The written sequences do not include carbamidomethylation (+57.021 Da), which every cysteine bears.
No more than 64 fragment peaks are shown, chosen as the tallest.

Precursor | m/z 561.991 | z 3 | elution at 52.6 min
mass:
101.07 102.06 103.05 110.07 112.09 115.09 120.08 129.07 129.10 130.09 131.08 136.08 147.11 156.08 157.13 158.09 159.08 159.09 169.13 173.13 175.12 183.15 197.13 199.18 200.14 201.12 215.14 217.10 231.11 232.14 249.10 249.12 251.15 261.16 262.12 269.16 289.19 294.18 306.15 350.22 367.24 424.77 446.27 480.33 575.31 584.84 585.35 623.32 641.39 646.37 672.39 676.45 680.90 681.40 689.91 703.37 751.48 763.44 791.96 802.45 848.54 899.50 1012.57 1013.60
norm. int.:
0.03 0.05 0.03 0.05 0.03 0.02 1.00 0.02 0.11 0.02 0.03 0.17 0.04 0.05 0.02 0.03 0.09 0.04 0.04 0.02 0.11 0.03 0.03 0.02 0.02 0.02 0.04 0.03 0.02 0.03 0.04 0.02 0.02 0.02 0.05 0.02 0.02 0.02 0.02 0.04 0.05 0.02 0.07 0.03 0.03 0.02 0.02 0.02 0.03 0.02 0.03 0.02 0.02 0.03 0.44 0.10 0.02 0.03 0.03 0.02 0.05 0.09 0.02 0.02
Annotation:
- 175.12: y1 +R
- 232.14: y2 +G
- 446.27: y4 +TL
- 575.31: y5 +E
- 703.37: y7 +GA
- 802.45: y8 +V
- 899.50: y9 +P
- 1012.57: y10 +I
- 584.84: y11++ +R
- 641.39: y12++ +I
- 689.91: y13++ +P
- 763.44: y14++ +F
- 791.96: y15++ +G
- 159.08: b2 +TG
- 306.15: b3 +F
- 672.39: b6 +PIR
- 158.09: y1-NH3
- 680.90: y13-H2O++
- 681.40: y13-NH3++
- 131.08: a2
- 101.07: internal GA-CO
- 129.07: internal GA
- 169.13: internal PV-CO
- 197.13: internal PV
- 215.14: internal TL
- 367.24: internal PIR
- 480.33: internal PIRI
- 676.45: internal PIRIPV
- 102.06: E immonium
- 112.09: R-NH3 immonium
- 120.08: F immonium
- 585.35: y11++ M+1
Shortlist: {"TGFPIRIPVGAETLGR": "very high"}
Modified residues: none
Calculated mass: 1682.9468 Da
Bonds covered: 13 of 15
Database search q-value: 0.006
From protein: ATP synthase subunit beta (F6KMX5)
Measured neutral mass: 1682.951 Da
Peptide ends: one end was not made by the enzyme
Order taken from the database: G10-A11, T13-L14

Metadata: The proteins had been digested by trypsin. Instrument used: Q Exactive Plus. Fragmentation used: HCD.